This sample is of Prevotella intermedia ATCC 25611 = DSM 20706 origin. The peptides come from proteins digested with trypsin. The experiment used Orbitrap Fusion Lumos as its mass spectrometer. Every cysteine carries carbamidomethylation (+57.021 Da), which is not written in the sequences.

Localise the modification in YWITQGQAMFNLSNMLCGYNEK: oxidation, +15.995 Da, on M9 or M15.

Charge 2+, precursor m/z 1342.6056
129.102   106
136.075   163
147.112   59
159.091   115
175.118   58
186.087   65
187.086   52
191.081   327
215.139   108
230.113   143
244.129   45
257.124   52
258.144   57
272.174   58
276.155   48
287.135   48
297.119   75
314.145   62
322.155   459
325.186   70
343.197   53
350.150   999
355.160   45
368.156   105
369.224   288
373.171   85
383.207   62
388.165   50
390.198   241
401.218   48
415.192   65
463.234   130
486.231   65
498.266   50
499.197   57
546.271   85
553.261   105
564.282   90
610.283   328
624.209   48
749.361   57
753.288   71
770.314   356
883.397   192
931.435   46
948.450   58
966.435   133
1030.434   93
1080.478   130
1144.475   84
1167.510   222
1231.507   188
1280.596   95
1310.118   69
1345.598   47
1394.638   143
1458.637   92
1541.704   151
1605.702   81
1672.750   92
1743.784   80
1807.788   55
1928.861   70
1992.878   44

The residue carrying it is M15: YWITQGQAMFNLSNM(ox)LCGYNEK. Evidence: y8 at 1030.434, y10 at 1231.507 and y12 at 1458.637. Fits M15. Does not fit M9.

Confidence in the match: 0.99
Peaks accounted for:
350.150  b2
322.155  a2
770.314  y6
610.283  y5
390.198  y3
1167.510  y10-CH4SO
883.397  y7
1231.507  y10
136.075  imm. Y
1541.704  y13-CH4SO
230.113  internal-TQ
1394.638  y12-CH4SO
966.435  y8-CH4SO
463.234  b3
1080.478  y9-CH4SO
159.091  imm. W
215.139  internal-IT
129.102  y1-H2O
553.261  y4
1280.596  y11-CH4SO
1030.434  y8
1458.637  y12
1672.750  y14-CH4SO
564.282  b4
546.271  b4-H2O
373.171  y3-NH3
1144.475  y9
1605.702  y13
1743.784  y15-CH4SO
753.288  y6-NH3
325.186  internal-ITQ-H2O
1928.861  y17-CH4SO
186.087  internal-QG
415.192  internal-TQGQ
383.207  internal-WIT-H2O
314.145  internal-QGQ
147.112  y1
948.450  b8
749.361  b6
258.144  y2-H2O
1807.788  y15
343.197  internal-ITQ
257.124  internal-GQA
388.165  internal-GQAM
276.155  y2
287.135  internal-TQG
401.218  internal-WIT
931.435  b8-NH3